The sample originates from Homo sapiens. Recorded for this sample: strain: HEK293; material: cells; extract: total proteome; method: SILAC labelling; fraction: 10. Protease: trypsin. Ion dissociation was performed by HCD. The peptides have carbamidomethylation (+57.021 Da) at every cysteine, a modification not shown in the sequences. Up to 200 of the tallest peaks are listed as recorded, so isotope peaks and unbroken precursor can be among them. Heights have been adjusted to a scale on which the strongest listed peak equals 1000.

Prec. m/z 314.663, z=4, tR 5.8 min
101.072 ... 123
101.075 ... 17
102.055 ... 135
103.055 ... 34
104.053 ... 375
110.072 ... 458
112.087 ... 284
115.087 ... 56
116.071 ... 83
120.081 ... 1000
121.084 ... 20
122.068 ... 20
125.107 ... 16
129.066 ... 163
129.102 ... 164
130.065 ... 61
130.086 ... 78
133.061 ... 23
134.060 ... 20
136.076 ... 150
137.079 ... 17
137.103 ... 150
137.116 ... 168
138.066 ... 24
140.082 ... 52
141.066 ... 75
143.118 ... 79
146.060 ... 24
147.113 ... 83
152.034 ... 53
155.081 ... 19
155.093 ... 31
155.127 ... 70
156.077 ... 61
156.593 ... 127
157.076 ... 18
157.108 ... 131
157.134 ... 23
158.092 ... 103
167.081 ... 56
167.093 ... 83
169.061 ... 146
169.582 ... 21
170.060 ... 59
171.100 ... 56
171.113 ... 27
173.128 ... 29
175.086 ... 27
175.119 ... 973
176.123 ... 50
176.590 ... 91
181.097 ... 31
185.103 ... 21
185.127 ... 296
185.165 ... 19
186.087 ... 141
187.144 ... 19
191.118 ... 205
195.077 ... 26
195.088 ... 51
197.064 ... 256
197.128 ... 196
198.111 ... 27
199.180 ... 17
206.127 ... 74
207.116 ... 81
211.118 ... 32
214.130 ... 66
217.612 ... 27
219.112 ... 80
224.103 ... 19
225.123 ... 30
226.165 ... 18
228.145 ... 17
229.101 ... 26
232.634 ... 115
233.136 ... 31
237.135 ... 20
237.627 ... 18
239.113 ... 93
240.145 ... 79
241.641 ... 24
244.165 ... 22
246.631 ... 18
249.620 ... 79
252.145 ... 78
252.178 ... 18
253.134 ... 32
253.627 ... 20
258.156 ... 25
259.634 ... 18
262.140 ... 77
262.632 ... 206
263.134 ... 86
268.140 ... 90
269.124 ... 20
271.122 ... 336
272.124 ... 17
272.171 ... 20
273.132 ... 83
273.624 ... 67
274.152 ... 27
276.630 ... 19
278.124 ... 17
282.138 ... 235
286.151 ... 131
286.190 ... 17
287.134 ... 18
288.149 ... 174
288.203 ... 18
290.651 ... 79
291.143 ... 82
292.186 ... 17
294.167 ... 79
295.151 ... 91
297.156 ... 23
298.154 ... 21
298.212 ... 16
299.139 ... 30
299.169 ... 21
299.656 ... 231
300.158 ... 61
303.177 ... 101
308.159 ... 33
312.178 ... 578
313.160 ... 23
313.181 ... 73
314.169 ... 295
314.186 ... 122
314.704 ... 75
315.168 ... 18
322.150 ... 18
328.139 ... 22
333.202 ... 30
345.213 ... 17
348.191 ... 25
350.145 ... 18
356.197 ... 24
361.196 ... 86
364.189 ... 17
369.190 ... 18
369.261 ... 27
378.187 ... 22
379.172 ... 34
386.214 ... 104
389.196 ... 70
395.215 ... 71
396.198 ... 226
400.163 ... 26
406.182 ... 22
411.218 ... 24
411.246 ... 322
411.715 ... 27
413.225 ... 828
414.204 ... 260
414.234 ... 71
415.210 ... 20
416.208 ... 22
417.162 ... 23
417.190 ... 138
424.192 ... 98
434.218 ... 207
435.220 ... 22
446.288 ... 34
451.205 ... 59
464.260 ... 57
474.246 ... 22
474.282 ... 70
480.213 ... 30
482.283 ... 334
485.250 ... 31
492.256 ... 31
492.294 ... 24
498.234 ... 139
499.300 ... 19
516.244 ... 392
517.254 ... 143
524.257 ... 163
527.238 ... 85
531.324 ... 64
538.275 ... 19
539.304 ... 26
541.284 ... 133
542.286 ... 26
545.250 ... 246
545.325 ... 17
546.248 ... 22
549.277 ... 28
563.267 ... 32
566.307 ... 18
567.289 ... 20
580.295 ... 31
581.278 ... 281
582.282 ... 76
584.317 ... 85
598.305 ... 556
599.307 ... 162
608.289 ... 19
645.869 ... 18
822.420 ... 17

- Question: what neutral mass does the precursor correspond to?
  Neutral mass: 1254.623 Da; formula: (m/z − 1.00728) × 4.

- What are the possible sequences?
  MREQIGQTHR
Probability correct: 0.99

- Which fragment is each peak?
  101.072 Q immonium | 102.055 E immonium | 104.053 M immonium | 110.072 H immonium | 112.087 R-NH3 immonium | 143.118 int(IG-CO) | 156.593 y2^2 | 157.108 y1-H2O | 158.092 y1-NH3 | 171.113 int(IG) | 175.119 y1 | 176.123 y1 M+1 | 181.097 y4^3 | 186.087 int(GQ) | 198.111 y3-H2O^2 | 207.116 y3^2 | 211.118 int(TH-CO) | 239.113 int(TH) | 258.156 int(RE-CO) | 262.140 y4-H2O^2 | 262.632 y4-NH3^2 | 263.134 y4-NH3^2 M+1 | 268.140 int(RE-H2O) | 269.124 int(GQT-H2O) | 271.122 b2-NH3 | 272.124 b2-NH3 M+1 | 273.132 b4^2 | 286.151 int(RE) | 287.134 int(GQT) | 288.149 b2 | 290.651 y5-H2O^2 | 291.143 y5-NH3^2 | 294.167 y2-H2O | 295.151 y2-NH3 | 299.169 int(QIG) | 299.656 y5^2 | 300.158 y5^2 M+1 | 312.178 y2 | 313.181 y2 M+1 | 356.197 y6^2 | 389.196 a3 | 395.215 y3-H2O | 396.198 y3-NH3 | 400.163 b3-NH3 | 411.218 y7-H2O^2 | 411.715 y7-NH3^2 | 413.225 y3 | 417.190 b3 | 424.192 int(GQTH) | 517.254 a4 | 524.257 y4-NH3 | 527.238 b4-H2O | 541.284 y4 | 542.286 y4 M+1 | 545.250 b4 | 546.248 b4 M+1 | 580.295 y5-H2O | 581.278 y5-NH3 | 582.282 y5-NH3 M+1 | 598.305 y5 | 599.307 y5 M+1 | 822.420 y7-NH3

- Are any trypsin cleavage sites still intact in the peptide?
  The sequence shows 1: after R2.